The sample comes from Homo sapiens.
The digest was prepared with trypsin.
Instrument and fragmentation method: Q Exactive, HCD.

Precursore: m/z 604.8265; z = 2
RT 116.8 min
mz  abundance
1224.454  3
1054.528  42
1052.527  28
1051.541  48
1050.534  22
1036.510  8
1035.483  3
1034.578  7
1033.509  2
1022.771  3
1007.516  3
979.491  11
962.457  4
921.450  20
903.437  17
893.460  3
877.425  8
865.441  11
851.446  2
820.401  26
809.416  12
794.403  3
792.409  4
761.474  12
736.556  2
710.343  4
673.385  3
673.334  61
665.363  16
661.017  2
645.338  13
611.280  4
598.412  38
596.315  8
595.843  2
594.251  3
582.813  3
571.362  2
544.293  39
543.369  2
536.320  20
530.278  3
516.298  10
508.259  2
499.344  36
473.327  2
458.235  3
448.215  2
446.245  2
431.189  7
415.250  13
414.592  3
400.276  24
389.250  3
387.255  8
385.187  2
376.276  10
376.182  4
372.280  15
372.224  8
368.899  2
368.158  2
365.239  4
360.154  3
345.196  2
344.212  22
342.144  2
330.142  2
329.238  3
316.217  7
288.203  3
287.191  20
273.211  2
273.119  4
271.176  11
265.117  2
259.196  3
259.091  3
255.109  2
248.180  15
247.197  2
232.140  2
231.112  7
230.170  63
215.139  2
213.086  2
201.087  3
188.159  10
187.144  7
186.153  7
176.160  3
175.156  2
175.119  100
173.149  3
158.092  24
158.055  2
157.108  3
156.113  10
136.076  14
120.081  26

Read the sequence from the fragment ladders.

The precursor ion at m/z 604.8265 carries charge 2+, so its neutral mass is 1207.638 Da.

From the C-terminus, the y series, with water plus one proton (19.018) as its origin:
y1 175.119: +156.101 = R
y2 288.203: +113.084 = L/I
y3 389.250: +101.047 = T
y4 536.320: +147.070 = F
y5 665.363: +129.043 = E
y6 794.403: +129.040 = E
y7 865.441: +71.038 = A
Going from the last y ion to the whole peptide (MH+): 343.20 = N with the terminal +229.16

b ladder from the N-terminus, baseline proton = 1.007:
b1 344.212: +343.205 = N with the terminal +229.16
b2 415.250: +71.038 = A
b3 544.293: +129.043 = E
b4 673.334: +129.041 = E
b5 820.401: +147.067 = F
b6 921.450: +101.049 = T
From the last b ion to the whole peptide (MH+, less water): 269.19 = a gap (could be L/I + R, in either order)

The peptide [TMT6plex]-NAEEFTLR is the match, with a theoretical mass of 1207.640 Da. These steps cannot tell L from I.

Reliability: high, 99%
Labelled peaks: y1 (175.119); y2 (288.203); y3 (389.250); y4 (536.320); y5 (665.363); y6 (794.403); y7 (865.441); b1 (344.212); b2 (415.250); b3 (544.293); b4 (673.334); b5 (820.401); b6 (921.450); y1-H2O (157.108); y1-NH3 (158.092); y2-NH3 (271.176); y3-NH3 (372.224); b6-H2O (903.437); a1 (316.217); a2 (387.255); a3 (516.298); a4 (645.338); a5 (792.409); a6 (893.460); parent-NH3^2 (596.315); int(TL-CO) (187.144); int(AE) (201.087); int(TL) (215.139); int(EE) (259.091); Imm-F (120.081); whole tag (230.170)
Looks chimeric with: [TMT6plex]-GIVVYTGDR (2+, m/z 604.85): b2 (400.276); y4 (448.215); b3 (499.344); b4 (598.412); y5 (611.280); y6 (710.343); b5 (761.474); y7 (809.416)